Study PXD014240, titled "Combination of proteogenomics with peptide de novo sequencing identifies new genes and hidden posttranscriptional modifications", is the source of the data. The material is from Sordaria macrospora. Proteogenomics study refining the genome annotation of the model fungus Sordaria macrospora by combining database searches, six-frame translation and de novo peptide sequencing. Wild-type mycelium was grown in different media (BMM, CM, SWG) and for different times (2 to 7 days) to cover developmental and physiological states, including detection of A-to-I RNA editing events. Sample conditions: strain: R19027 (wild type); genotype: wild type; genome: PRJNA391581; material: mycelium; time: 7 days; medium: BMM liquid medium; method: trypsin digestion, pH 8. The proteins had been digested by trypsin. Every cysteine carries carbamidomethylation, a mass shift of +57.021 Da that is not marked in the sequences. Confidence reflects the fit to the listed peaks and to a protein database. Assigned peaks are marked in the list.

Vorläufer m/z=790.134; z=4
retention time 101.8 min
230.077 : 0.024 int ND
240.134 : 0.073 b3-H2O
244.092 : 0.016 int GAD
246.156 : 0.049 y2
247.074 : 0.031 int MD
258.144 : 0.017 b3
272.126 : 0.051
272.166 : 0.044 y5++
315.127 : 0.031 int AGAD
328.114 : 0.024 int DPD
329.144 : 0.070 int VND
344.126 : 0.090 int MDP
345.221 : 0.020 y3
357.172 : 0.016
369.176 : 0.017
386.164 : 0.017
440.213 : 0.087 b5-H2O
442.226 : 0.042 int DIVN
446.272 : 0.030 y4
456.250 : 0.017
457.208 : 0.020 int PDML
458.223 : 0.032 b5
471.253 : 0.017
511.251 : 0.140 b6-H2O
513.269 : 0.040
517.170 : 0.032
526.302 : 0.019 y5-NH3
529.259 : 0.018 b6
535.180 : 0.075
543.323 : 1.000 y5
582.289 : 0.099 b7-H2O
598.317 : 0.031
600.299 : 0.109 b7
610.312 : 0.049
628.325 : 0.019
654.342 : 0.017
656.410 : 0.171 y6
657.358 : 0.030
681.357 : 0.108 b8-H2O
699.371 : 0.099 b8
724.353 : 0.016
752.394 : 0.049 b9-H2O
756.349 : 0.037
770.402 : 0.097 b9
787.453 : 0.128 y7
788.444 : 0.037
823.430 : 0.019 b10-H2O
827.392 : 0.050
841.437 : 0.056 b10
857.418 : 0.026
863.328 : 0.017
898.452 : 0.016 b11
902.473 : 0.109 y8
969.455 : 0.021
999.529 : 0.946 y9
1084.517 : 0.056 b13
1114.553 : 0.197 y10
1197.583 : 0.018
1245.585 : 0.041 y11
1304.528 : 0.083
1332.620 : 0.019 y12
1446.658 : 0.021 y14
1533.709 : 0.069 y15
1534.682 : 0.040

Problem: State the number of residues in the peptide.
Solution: A total of 33 residues.

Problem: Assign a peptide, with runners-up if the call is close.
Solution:
1. ASVAEAAVAAGADIVNDVSGGSMDPDMLPTVAR, 99%

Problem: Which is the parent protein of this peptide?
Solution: Folic acid synthesis protein FOL1 (SMACR_01662, A0A8S9A6Y9), residues 393 to 425.